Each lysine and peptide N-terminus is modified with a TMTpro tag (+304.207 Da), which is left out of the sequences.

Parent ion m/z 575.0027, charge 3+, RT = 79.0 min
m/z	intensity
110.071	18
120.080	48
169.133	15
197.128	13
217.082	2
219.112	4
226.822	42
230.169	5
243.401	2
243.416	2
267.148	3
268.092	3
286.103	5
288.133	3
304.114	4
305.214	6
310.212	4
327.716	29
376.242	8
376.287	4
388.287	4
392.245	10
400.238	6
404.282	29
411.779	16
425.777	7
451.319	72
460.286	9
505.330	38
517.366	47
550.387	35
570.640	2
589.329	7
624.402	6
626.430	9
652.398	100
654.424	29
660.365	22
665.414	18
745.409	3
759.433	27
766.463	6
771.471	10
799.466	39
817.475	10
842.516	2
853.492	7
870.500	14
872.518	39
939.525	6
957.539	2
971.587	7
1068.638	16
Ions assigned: 451.319 y1 | 550.387 y2 | 665.414 y3 | 766.463 y4 | 853.492 y5 | 392.245 b1 | 505.330 b2 | 652.398 b3 | 799.466 b4 | 870.500 b5 | 957.539 b6 | 939.525 b6-18 | 624.402 a3 | 771.471 a4 | 217.082 internal-TD | 219.112 internal-FA | 286.103 internal-STD-18 | 304.114 internal-STD | 120.080 immonium F | 305.214 tag ion
Likeliest peptide: SIFFASTDVK (very strong)
Modified residues: only the fixed ones
Theoretical neutral mass: 1721.9849 Da
Mass error: +0.8 ppm
Cleavages seen: 9 of 9
Neutral mass: 1721.986 Da
Order not shown by the fragments: none
Apparently also in the isolation window: VLHPVLVAEALTR, 3+, precursor 574.69. Ions: 460.286 y4 | 517.366 b2 | 589.329 y5 | 654.424 b3 | 660.365 y6 | 759.433 y7 | 872.518 y8 | 971.587 y9 | 1068.638 y10

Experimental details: Digestion of the proteins employed trypsin. The mass spectrometer was Orbitrap Fusion Lumos.